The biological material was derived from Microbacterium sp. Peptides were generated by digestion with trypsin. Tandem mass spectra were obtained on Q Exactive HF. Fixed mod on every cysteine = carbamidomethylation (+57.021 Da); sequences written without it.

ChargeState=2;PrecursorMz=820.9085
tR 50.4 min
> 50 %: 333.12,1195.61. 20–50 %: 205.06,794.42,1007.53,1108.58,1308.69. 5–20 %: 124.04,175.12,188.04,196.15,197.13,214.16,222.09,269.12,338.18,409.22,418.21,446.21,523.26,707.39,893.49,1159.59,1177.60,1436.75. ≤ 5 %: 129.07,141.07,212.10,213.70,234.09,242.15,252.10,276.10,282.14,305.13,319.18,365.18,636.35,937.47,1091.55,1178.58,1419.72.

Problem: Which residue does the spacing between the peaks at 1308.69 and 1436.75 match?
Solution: The observed gap, 128.06, agrees with the residue mass of glutamine (Q), 128.06.

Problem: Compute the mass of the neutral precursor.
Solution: In daltons, 1639.802, from (m/z − 1.00728) × 2.

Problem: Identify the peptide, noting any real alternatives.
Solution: GM[+15.9949]QISTNVSALNAYR
How sure: 0.99
Alternative assignments: -

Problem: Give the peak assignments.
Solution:
  1195.61 y11
  333.12 b3
  794.42 y7
  205.06 b2
  1108.58 y10
  1308.69 y12
  1007.53 y9
  214.16 internal QI-28
  269.12 b3-64
  893.49 y8
  175.12 y1
  418.21 a4
  523.26 y4
  707.39 y6
  446.21 b4
  338.18 y2
  1436.75 y13
  409.22 y3
  1177.60 y11-18
  636.35 y5
  242.15 internal QI
  141.07 b2-64
  305.13 a3
  1419.72 y13-17
  1178.58 y11-17
  1091.55 y10-17
  276.10 internal M[+15.9949]Q

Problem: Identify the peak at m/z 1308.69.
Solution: mz=1308.69; ion=y12; description=the last 12 residues (ISTNVSALNAYR), charge 1+